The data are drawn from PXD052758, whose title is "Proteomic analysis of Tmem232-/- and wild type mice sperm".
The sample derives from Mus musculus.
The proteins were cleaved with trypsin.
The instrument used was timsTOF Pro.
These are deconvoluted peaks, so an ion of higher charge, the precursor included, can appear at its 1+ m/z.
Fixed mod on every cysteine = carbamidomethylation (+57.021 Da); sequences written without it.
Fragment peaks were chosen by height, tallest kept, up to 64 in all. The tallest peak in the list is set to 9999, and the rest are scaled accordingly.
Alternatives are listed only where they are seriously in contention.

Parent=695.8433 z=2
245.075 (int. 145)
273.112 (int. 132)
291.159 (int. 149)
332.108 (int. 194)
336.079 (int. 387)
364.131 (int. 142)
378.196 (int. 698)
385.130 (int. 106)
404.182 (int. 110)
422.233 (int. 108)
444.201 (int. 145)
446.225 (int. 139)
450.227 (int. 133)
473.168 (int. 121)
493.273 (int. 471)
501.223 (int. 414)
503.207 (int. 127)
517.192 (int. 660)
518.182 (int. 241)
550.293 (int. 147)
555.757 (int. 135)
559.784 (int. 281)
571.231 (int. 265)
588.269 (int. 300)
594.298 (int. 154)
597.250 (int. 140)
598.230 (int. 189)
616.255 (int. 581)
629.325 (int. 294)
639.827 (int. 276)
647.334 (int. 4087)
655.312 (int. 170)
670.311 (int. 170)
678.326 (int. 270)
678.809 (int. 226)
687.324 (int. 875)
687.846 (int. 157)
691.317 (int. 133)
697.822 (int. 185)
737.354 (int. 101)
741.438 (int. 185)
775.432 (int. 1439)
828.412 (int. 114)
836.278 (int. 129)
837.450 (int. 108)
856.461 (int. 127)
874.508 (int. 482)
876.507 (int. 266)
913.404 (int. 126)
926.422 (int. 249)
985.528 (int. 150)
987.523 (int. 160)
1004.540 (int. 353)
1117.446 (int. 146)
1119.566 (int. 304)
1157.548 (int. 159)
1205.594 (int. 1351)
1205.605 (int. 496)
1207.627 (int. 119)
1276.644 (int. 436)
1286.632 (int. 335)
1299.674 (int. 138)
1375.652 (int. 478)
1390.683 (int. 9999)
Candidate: NASDEVKPTASGSK (confident, 99%)
Chemical formula: C56H95N17O24 | Precursor error: -1.1 ppm | Matched intensity: 68% | Cleavages seen: 9 of 13 | Protein match: Izumo sperm-egg fusion protein 1 (Izumo1, Q9D9J7) | Organism: Mus musculus | Stretches of unproven order: D4-E5, T9-A10, S11-G12, S13-K14
Peak annotations:
ion	m/z
int. SDE	332.108
y4+	378.196
y10-H2O++	493.273
b5+	517.192
y6+	550.293
y11++	559.784
y12-H2O++	594.298
b6+	616.255
y7-H2O+	629.325
y7+	647.334
precursor-NH3++	687.324
y8+	775.432
y9+	874.508
y10-H2O+	985.528
b12+	1157.548
y12+	1205.605
y13+	1276.644
precursor+	1390.683